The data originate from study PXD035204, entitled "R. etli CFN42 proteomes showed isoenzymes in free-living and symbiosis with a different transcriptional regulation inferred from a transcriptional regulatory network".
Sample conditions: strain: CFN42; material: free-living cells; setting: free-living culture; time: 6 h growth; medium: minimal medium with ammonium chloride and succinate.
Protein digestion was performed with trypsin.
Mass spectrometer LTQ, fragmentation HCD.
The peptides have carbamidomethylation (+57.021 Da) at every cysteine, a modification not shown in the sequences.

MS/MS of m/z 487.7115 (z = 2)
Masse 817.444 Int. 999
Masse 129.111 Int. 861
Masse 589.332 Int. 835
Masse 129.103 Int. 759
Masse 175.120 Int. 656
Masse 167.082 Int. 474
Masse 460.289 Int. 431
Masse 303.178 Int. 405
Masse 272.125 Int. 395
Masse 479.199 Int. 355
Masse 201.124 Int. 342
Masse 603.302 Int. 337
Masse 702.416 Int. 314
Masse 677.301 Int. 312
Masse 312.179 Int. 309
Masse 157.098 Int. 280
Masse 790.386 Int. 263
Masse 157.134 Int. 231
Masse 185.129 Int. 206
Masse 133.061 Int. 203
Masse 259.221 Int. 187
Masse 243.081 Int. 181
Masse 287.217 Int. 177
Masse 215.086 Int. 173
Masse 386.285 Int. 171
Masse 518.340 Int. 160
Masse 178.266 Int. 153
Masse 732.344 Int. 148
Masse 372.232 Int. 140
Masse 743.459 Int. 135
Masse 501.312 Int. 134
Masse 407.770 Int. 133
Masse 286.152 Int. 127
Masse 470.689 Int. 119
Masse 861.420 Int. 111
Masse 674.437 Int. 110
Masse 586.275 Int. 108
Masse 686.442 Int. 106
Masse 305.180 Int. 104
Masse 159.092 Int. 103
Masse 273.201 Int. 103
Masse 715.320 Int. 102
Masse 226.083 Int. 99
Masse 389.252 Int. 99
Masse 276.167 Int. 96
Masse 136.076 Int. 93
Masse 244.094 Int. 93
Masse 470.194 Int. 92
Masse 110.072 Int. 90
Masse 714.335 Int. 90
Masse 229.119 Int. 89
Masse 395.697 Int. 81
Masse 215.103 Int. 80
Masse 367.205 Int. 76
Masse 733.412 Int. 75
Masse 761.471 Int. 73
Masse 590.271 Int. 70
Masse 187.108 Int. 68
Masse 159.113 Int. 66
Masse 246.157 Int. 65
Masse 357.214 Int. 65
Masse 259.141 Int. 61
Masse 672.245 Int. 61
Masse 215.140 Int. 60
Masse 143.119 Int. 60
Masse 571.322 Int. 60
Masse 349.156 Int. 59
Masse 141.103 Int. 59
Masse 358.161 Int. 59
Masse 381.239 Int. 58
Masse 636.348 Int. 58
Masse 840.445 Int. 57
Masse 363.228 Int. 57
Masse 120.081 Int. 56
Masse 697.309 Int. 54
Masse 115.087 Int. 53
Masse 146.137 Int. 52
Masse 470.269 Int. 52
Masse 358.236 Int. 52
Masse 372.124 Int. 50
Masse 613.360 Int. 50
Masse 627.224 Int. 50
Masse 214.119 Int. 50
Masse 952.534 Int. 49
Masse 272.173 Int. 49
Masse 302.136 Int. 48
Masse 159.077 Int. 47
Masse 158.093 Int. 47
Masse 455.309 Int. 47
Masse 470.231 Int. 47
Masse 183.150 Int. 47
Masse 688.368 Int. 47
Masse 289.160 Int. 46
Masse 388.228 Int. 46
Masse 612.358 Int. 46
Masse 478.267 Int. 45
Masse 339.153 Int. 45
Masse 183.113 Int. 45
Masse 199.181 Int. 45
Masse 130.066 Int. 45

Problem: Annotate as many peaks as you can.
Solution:
158.093 → y(1)-NH3
159.092 → Imm-W
175.120 → y(1)
215.086 → a(2)
243.081 → b(2)
286.152 → y(2)-NH3
303.178 → y(2)
358.161 → y(5)-NH3++
372.124 → b(3)
479.199 → precursor-NH3++
586.275 → y(4)-NH3
603.302 → y(4)
672.245 → b(5)
714.335 → y(5)-H2O
715.320 → y(5)-NH3
732.344 → y(5)

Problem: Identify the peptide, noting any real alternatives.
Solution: [Gln->pyro-Glu]-QMENWQR - 95%
Probable second peptide in the scan: GVDIEAITR (2+), giving b(2) 157.098, b(3) 272.125, y(2) 276.167, y(3) 389.252, y(4) 460.289, y(5) 589.332, y(6) 702.416, y(7) 817.444